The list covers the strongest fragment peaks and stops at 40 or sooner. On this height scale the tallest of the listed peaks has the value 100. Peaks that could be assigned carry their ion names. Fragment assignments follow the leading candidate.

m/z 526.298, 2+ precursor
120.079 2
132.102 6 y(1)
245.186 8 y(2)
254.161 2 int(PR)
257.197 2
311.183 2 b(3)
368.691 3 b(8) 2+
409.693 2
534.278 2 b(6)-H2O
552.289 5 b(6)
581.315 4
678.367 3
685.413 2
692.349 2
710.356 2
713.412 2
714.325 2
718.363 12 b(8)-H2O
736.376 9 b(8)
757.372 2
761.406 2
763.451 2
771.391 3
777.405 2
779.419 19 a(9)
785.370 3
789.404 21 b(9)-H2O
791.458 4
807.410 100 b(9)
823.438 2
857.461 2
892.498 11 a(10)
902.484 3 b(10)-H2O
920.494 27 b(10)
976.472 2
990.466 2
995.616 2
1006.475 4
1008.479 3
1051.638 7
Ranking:
  GPRPGSPSALL - firm, 99%
Intensity explained: 79%
Bonds covered: 5 of 10
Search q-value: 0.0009
Protein match: RNA pseudouridylate synthase domain-containing protein 1 (RPUSD1, Q9UJJ7)
Location: 266-276
Neutral mass: 1050.581 Da

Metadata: The material is from Homo sapiens. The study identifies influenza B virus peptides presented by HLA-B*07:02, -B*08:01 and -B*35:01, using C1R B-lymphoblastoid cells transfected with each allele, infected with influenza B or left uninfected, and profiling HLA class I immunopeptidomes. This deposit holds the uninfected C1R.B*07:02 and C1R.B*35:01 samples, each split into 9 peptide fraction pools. Recorded for this sample: strain: C1R.B*07:02; material: B-lymphoblastoid cells; genotype: transfected with HLA-B*07:02; treatment: uninfected; extract: HLA class I peptides immunopurified with W6/32 antibody; fraction: pool 6. Digestion enzyme: none used. The mass spectrometer was Q Exactive.